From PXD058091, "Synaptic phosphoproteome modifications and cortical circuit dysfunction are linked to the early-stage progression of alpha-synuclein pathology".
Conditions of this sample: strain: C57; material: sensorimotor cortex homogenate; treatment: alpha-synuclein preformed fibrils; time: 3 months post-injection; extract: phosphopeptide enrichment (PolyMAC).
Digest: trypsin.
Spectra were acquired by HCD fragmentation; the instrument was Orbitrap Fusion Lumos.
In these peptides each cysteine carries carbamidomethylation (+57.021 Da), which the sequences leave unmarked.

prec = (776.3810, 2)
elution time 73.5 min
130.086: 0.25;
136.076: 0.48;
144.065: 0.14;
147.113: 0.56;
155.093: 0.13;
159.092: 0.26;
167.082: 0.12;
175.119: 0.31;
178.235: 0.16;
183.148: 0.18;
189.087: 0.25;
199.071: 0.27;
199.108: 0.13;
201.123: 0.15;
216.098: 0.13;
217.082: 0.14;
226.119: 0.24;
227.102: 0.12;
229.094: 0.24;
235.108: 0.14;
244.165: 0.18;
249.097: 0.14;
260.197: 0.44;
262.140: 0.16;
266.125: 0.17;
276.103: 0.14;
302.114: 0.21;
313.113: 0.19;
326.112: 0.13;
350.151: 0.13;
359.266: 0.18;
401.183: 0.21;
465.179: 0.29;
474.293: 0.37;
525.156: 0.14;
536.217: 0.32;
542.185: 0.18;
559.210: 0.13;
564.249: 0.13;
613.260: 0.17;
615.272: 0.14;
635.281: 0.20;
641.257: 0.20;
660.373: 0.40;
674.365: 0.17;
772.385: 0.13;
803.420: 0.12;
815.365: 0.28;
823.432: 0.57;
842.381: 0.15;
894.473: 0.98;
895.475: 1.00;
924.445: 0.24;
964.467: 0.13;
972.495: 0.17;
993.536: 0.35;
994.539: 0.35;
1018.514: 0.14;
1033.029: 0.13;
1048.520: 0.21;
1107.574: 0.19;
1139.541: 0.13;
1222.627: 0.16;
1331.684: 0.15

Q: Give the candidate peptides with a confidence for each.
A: DTNNNVAYWDVLK [probable]

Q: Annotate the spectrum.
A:
y1: 147.113
y2: 260.197
y3: 359.266
y4: 474.293
y5: 660.373
y6: 823.432
y7: 894.473
y8: 993.536
y9: 1107.574
b2: 217.082
b5: 559.210
y1-NH3: 130.086
b2-H2O: 199.071
b3-H2O: 313.113
b5-NH3: 542.185
b6-NH3: 641.257
a2: 189.087
internal TN: 216.098
internal NN: 229.094
internal AY: 235.108
internal WD: 302.114
internal YW: 350.151
internal WDV: 401.183
internal YWD: 465.179
internal AYWD: 536.217
internal YWDV: 564.249
Imm-Y: 136.076
Imm-W: 159.092
y7 13C: 895.475
y8 13C: 994.539

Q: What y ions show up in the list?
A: y1, y2, y3, y4, y5, y6, y7, y8 and y9.

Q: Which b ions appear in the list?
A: b2 and b5.